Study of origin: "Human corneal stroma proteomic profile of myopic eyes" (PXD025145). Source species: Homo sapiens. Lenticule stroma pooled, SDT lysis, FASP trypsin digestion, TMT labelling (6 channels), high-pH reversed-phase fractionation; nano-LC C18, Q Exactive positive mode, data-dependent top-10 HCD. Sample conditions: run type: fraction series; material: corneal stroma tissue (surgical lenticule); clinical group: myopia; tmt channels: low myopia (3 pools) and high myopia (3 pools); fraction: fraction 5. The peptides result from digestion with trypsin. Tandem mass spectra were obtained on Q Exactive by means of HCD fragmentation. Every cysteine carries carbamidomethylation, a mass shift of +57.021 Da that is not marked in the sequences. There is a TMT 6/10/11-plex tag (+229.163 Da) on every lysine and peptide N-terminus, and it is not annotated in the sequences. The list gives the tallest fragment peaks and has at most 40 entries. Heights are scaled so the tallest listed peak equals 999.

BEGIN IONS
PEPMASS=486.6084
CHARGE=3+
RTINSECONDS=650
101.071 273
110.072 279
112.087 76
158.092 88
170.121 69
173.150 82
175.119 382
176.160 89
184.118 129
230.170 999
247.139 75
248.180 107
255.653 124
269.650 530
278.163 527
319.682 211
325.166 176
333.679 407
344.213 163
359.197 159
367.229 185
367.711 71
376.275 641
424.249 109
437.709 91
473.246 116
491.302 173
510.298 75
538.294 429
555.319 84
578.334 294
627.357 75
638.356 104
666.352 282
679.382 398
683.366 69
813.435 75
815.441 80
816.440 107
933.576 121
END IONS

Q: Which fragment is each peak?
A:
376.275: y(1) +K
491.302: y(2) +D
578.334: y(3) +S
679.382: y(4) +T
367.229: b(1) +H
184.118: b(1)(2+)
424.249: b(2) +G
538.294: b(3) +N
269.650: b(3)(2+)
666.352: b(4) +Q
333.679: b(4)(2+)
325.166: b(4)-NH3(2+)
510.298: a(3)
638.356: a(4)
101.071: imm(Q)
110.072: imm(H)
230.170: whole tag

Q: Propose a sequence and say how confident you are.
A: {"HGNQITSDK": "confident"}

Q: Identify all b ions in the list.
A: b1, b2, b3 and b4.

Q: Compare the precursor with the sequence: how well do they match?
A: The error is -0.4 ppm, given a calculated m/z of 486.6086.

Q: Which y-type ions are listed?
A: y1, y2, y3 and y4.

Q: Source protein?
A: Fibromodulin (FMOD, Q06828), residues 137 to 145.